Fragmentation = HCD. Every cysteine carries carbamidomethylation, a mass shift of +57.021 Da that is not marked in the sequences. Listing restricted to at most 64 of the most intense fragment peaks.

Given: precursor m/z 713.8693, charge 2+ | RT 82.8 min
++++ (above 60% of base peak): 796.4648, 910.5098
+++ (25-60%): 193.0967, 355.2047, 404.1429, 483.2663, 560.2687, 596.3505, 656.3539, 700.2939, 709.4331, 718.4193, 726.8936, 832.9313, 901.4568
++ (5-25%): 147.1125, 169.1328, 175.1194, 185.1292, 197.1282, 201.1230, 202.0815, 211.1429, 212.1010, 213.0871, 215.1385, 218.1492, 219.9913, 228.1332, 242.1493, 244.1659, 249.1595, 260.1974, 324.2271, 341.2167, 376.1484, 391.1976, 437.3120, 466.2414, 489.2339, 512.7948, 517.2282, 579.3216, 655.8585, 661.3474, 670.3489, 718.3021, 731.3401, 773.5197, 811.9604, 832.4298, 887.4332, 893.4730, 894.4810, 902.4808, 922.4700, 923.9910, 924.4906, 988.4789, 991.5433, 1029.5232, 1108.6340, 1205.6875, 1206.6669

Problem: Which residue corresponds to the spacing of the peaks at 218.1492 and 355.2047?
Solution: The observed gap, 137.0555, agrees with the residue mass of histidine (H), 137.0589.

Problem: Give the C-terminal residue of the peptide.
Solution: Lysine, symbol K.

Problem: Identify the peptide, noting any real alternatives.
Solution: [Gln->pyro-Glu]-QEYLNSILQHAK (99%)

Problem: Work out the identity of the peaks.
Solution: y1 147.11, y2 218.15, y3 355.20, y4 483.27, y5 596.35, y6 709.43, y7 796.46, y8 910.51, b3 404.14, b4 517.23, b6 718.30, y2-NH3 201.12, y4-NH3 466.24, y5-NH3 579.32, y8-NH3 893.47, b6-H2O 700.29, a2 213.09, a3 376.15, a4 489.23, internal NS 202.08, internal LN 228.13, internal LQ 242.15, internal YLN 391.20, y8-NH3 isotope 894.48

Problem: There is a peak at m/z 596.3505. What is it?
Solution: That's y5 at m/z 596.3505, in other words the last 5 residues (LQHAK), charge 1+.